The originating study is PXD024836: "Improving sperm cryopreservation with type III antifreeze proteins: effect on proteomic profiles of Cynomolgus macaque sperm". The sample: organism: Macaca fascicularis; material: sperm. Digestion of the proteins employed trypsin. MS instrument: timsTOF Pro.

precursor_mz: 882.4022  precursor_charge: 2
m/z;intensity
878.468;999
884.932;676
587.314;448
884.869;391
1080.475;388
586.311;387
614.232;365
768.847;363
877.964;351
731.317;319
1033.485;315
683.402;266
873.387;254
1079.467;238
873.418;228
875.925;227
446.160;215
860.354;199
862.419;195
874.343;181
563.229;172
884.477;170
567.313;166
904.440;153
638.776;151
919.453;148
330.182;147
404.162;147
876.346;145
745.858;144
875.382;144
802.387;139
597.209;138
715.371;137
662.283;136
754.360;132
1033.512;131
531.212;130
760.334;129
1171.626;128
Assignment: C(cam)PTSWVESWNEQIK
Conf.: about even
Alternatives: none found
Precursor neutral mass: 1762.790 Da
Fragment assignments:
* 446.160 = b4
* 614.232 = b5-18
* 731.317 = b6
* 802.387 = y13(2+)
* 860.354 = b7
* 873.387 = parent-18(2+)
* 904.440 = y7
* 1033.485 = y8